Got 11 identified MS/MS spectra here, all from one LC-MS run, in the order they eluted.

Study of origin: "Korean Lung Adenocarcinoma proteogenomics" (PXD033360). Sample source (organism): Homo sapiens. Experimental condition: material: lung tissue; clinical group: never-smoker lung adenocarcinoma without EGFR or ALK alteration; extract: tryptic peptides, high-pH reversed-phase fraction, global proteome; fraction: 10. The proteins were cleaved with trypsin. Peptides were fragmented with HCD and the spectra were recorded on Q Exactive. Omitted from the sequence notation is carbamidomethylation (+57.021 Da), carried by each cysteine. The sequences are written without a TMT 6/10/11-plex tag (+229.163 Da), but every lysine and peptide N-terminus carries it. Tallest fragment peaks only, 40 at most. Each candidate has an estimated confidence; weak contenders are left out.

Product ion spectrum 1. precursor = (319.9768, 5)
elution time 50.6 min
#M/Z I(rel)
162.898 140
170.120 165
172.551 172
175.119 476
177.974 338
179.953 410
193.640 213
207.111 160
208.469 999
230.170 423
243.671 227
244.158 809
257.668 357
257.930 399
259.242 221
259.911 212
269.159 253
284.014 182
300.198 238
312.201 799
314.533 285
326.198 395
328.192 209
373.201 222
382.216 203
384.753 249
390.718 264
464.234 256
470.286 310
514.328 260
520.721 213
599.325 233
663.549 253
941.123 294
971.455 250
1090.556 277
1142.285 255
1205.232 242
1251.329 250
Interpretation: RQHEAEEGVRR
Confidence in the match: firm, 99%
Precursor error: -0.9 ppm | Bonds covered: 7 of 10 | Residues whose order the peaks leave open: G8-R10
What each peak is:
- 175.119: y1
- 193.640: b1++
- 230.170: intact tag
- 244.158: y4++
- 257.668: b2++
- 326.198: b3++
- 373.201: y6++
- 390.718: b4++
- 464.234: y8-H2O++
- 470.286: y4-NH3
- 514.328: b2
- 599.325: y5-NH3

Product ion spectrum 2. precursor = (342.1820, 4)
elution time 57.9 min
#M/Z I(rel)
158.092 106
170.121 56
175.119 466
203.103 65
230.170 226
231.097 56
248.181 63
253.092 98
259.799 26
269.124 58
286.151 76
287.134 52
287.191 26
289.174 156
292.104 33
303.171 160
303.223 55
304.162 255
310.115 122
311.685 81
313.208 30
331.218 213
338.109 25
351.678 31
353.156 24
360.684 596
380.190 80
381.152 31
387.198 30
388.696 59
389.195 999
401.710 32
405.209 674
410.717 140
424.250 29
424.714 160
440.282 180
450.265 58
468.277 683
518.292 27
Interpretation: THHDGAITER
Confidence in the match: firm, 99%
Precursor error: -0.8 ppm | Bonds covered: 9 of 9 | Residues whose order the peaks leave open: none
What each peak is:
- 158.092: y1-NH3
- 175.119: y1
- 203.103: internal TE-CO
- 230.170: intact tag
- 231.097: internal TE
- 253.092: internal HD
- 259.799: b5+++
- 286.151: y2-H2O
- 287.134: y2-NH3
- 303.171: b3++
- 303.223: a1
- 304.162: y2
- 310.115: internal HDG
- 331.218: b1
- 351.678: b4-H2O++
- 360.684: b4++
- 380.190: b5-H2O++
- 381.152: internal HDGA
- 387.198: y3-H2O
- 389.195: b5++
- 405.209: y3
- 424.714: b6++
- 440.282: a2
- 450.265: b2-H2O
- 468.277: b2
- 518.292: y4

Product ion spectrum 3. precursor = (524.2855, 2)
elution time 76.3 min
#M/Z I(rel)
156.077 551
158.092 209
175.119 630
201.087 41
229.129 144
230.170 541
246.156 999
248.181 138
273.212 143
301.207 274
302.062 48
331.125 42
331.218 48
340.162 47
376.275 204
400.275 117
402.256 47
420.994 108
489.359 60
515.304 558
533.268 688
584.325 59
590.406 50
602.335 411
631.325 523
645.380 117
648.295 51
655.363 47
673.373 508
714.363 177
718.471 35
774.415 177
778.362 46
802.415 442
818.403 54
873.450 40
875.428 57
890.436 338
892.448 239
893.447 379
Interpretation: AVDSAEAR
Confidence in the match: firm, 99%
Precursor error: +0.5 ppm | Bonds covered: 7 of 7 | Residues whose order the peaks leave open: none
What each peak is:
- 158.092: y1-NH3
- 175.119: y1
- 201.087: internal AE
- 229.129: y2-NH3
- 230.170: intact tag
- 246.156: y2
- 273.212: a1
- 301.207: b1
- 400.275: b2
- 515.304: b3
- 533.268: y5
- 584.325: b4-H2O
- 602.335: b4
- 645.380: a5
- 648.295: y6
- 655.363: b5-H2O
- 673.373: b5
- 774.415: a6
- 802.415: b6
- 873.450: b7

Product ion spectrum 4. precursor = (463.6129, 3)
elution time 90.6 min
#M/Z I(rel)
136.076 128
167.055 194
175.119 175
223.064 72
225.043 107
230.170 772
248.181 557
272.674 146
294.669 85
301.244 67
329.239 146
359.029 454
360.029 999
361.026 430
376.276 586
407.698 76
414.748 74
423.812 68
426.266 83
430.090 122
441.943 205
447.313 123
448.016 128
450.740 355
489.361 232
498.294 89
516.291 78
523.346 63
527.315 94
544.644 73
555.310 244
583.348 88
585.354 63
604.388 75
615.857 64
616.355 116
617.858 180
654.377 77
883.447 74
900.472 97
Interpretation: GREVNDLK
Confidence in the match: good, 90%
Precursor error: -1.5 ppm | Bonds covered: 3 of 7 | Residues whose order the peaks leave open: G1-N5
What each peak is:
- 230.170: intact tag
- 376.276: y1
- 426.266: b2-NH3
- 450.740: b6++
- 489.361: y2
- 555.310: b3-NH3
- 604.388: y3
- 654.377: b4-NH3
- 883.447: b6-NH3
- 900.472: b6

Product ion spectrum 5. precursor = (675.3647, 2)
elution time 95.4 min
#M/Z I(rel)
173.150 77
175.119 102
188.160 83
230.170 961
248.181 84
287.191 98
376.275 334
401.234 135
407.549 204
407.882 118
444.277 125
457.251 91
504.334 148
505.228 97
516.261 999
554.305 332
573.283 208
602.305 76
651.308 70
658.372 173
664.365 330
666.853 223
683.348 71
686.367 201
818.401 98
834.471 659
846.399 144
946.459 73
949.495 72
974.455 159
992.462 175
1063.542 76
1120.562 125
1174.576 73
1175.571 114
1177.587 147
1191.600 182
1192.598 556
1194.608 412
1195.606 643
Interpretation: GNDGLCQK
Confidence in the match: firm, 99%
Precursor error: -1.9 ppm | Bonds covered: 7 of 7 | Residues whose order the peaks leave open: none
What each peak is:
- 230.170: intact tag
- 287.191: b1
- 376.275: y1
- 401.234: b2
- 504.334: y2
- 516.261: b3
- 573.283: b4
- 658.372: a5
- 664.365: y3
- 666.853: precursor-NH3++
- 686.367: b5
- 818.401: a6
- 834.471: y5
- 846.399: b6
- 946.459: a7
- 949.495: y6
- 974.455: b7
- 1063.542: y7

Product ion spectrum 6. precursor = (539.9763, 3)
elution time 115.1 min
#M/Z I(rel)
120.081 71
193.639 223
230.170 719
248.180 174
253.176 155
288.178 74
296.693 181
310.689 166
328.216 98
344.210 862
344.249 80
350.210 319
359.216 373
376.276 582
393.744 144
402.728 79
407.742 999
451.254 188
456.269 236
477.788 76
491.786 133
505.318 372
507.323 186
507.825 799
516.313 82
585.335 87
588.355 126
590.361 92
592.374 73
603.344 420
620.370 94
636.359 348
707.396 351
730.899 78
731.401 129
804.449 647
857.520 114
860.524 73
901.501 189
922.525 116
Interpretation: RFSPPPAMEK
Confidence in the match: firm, 99%
Precursor error: -2.7 ppm | Bonds covered: 8 of 9 | Residues whose order the peaks leave open: F2-S3
What each peak is:
- 120.081: imm(F)
- 193.639: b1++
- 230.170: intact tag
- 310.689: b3++
- 350.210: b4-H2O++
- 359.216: b4++
- 376.276: y1
- 402.728: y5++
- 407.742: b5++
- 451.254: y6++
- 456.269: b6++
- 491.786: b7++
- 505.318: y2
- 516.313: b2-NH3
- 592.374: a3
- 603.344: b3-NH3
- 620.370: b3
- 636.359: y3
- 707.396: y4
- 804.449: y5
- 901.501: y6

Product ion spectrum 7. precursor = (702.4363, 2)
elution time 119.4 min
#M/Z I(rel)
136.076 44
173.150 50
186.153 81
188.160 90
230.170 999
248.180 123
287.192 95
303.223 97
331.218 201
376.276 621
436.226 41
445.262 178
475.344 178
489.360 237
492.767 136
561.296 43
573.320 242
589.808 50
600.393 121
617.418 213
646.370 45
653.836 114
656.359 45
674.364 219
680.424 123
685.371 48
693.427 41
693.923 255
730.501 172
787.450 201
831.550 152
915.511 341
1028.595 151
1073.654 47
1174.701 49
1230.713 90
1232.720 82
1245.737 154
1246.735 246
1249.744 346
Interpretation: TNQTLQLK
Confidence in the match: firm, 99%
Precursor error: +2.2 ppm | Bonds covered: 7 of 7 | Residues whose order the peaks leave open: none
What each peak is:
- 230.170: intact tag
- 303.223: a1
- 331.218: b1
- 376.276: y1
- 445.262: b2
- 489.360: y2
- 573.320: b3
- 600.393: y3-NH3
- 617.418: y3
- 646.370: a4
- 656.359: b4-H2O
- 674.364: b4
- 693.427: precursor-H2O++
- 693.923: precursor-NH3++
- 730.501: y4
- 787.450: b5
- 831.550: y5
- 915.511: b6
- 1028.595: b7
- 1073.654: y7

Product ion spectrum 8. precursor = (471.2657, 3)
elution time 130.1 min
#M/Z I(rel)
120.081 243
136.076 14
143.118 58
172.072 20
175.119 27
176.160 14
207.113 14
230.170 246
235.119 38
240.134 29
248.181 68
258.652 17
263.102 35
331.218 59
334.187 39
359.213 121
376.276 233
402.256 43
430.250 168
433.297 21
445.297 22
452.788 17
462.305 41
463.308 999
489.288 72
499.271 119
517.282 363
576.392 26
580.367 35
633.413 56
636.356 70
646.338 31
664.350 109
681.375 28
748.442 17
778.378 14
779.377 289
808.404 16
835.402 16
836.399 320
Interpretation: EASFDGISK
Confidence in the match: firm, 99%
Precursor error: -0.5 ppm | Bonds covered: 8 of 8 | Residues whose order the peaks leave open: none
What each peak is:
- 120.081: imm(F)
- 230.170: intact tag
- 263.102: internal FD
- 331.218: a1
- 359.213: b1
- 376.276: y1
- 402.256: a2
- 430.250: b2
- 445.297: y2-H2O
- 463.308: y2
- 489.288: a3
- 499.271: b3-H2O
- 517.282: b3
- 576.392: y3
- 633.413: y4
- 636.356: a4
- 646.338: b4-H2O
- 664.350: b4
- 748.442: y5
- 779.377: b5
- 808.404: a6
- 836.399: b6

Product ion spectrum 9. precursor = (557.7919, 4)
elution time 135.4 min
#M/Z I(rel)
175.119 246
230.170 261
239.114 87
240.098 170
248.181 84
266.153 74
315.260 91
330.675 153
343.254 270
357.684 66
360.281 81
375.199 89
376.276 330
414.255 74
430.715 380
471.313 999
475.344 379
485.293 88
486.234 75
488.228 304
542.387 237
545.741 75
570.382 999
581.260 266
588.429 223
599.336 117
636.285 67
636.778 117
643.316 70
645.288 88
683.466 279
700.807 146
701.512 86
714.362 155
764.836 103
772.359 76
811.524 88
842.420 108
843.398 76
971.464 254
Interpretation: IQVLQQQADDAEERAER
Confidence in the match: firm, 99%
Precursor error: -0.5 ppm | Bonds covered: 14 of 16 | Residues whose order the peaks leave open: A11-E12, A15-E16
What each peak is:
- 175.119: y1
- 230.170: intact tag
- 266.153: y4++
- 315.260: a1
- 330.675: y5++
- 343.254: b1
- 375.199: y3
- 430.715: y7++
- 471.313: b2
- 486.234: internal AEER
- 488.228: y8++
- 542.387: a3
- 545.741: y9++
- 570.382: b3
- 581.260: y10++
- 636.285: y11-H2O++
- 636.778: y11-NH3++
- 643.316: y5-NH3
- 645.288: y11++
- 683.466: b4
- 700.807: y12-NH3++
- 764.836: y13-NH3++
- 772.359: y6-NH3
- 811.524: b5
- 843.398: y7-NH3

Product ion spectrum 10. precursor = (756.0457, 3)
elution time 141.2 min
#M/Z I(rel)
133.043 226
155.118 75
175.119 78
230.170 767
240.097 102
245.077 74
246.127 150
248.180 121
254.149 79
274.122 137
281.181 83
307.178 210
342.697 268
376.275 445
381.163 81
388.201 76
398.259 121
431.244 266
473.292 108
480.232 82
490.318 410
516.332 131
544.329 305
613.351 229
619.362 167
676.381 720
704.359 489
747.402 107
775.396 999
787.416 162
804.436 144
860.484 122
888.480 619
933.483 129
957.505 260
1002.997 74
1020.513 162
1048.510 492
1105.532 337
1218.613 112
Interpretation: SNLCALCIGDEQGENK
Confidence in the match: firm, 99%
Precursor error: +0.8 ppm | Bonds covered: 14 of 15 | Residues whose order the peaks leave open: S1-N2
What each peak is:
- 133.043: imm(C(cam))
- 230.170: intact tag
- 245.077: internal DE
- 246.127: internal LC-CO
- 274.122: internal LC
- 376.275: y1
- 431.244: b2
- 473.292: y2-NH3
- 490.318: y2
- 516.332: a3
- 544.329: b3
- 619.362: y3
- 676.381: y4
- 704.359: b4
- 747.402: a5
- 775.396: b5
- 787.416: y5-NH3
- 804.436: y5
- 860.484: a6
- 888.480: b6
- 933.483: y6
- 1020.513: a7
- 1048.510: b7
- 1105.532: y8
- 1218.613: b9

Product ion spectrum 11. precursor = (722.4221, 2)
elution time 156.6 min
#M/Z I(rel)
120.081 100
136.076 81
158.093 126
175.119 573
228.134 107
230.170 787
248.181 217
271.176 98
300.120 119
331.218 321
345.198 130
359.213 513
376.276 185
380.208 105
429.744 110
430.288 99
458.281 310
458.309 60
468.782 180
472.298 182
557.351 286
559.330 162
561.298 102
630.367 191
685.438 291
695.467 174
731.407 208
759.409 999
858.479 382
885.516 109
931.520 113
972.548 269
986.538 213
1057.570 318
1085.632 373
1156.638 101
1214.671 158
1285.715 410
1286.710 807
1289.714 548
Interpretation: ELSAEVQAVLR
Confidence in the match: firm, 99%
Precursor error: +0.0 ppm | Bonds covered: 10 of 10 | Residues whose order the peaks leave open: none
What each peak is:
- 158.093: y1-NH3
- 175.119: y1
- 228.134: internal VQ
- 230.170: intact tag
- 271.176: y2-NH3
- 331.218: a1
- 359.213: b1
- 458.309: y4
- 472.298: b2
- 559.330: b3
- 630.367: b4
- 685.438: y6
- 759.409: b5
- 858.479: b6
- 885.516: y8
- 972.548: y9
- 986.538: b7
- 1057.570: b8
- 1085.632: y10
- 1156.638: b9